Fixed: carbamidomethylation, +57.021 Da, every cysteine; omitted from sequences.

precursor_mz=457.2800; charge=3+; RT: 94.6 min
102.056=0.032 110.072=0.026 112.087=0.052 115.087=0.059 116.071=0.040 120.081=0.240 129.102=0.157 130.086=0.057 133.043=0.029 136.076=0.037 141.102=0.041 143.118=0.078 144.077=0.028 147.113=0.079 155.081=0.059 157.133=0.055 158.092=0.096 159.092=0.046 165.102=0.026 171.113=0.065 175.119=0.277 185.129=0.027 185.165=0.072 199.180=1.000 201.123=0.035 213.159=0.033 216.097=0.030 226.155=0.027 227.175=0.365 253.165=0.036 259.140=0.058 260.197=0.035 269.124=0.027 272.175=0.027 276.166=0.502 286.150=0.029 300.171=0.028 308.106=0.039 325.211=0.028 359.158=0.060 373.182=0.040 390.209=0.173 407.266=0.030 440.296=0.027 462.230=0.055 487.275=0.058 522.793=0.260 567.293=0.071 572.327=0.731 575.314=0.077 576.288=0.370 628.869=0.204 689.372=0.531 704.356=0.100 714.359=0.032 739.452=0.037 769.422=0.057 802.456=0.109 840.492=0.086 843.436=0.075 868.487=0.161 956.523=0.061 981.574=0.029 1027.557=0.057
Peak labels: 102.056: E immonium; 112.087: R-17 immonium; 143.118: internal VA-28; 157.133: internal AL-28; 158.092: y1-17; 171.113: internal VA; 175.119: y1; 185.129: internal AL; 185.165: internal LV-28; 199.180: a2; 213.159: internal LV; 227.175: b2; 259.140: y2-17; 276.166: y2; 286.150: internal RE; 440.296: internal VALR; 462.230: y4; 487.275: y8^2; 522.793: y9^2; 572.327: y10^2; 575.314: y5; 628.869: y11^2; 704.356: y6; 843.436: y7-17; 956.523: y8-17; 1027.557: y9-17
Best match: LLVALRELGETR, probability 90%
PTMs: none; Chemical formula: C60H108N18O18; Precursor mass error: +6.8 ppm; Intensity explained: 60%; Organism: Homo sapiens

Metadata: The material is from Homo sapiens. The sample: material: peripheral blood mononuclear cells; treatment: inflammatory stimulation plus dexamethasone; extract: nuclear proteins; method: Q Exactive LC-MS/MS. Protein cleavage by trypsin. Frag. method: HCD.